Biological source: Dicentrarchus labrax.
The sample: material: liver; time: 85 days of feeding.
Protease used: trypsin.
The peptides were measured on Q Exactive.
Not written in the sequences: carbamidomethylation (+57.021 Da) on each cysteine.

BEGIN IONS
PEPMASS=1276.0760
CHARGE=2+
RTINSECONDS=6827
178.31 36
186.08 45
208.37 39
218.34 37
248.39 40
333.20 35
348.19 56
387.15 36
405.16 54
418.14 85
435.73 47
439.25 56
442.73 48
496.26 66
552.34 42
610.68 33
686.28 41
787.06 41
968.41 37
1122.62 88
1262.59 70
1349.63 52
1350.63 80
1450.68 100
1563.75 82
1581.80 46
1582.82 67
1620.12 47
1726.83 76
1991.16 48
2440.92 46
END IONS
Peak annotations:
348.19  y(3)
1262.59  y(11)
1349.63  y(12)
1450.68  y(13)
1563.75  y(14)
1726.83  y(15)
405.16  b(3)
387.15  b(3)-H2O
418.14  int. CEQ
1350.63  y(12) isotope
Matches: {"MLCEQYYLTSPDMEITEVNSK": "fairly high"}
Mods: only the fixed ones
Theoretical neutral mass: 2550.1328 Da
Matched intensity: 41%
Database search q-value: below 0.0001
Precursor neutral mass: 2550.137 Da
Order taken from the database: M1-C3, E4-Y6, P11-V18, N19-K21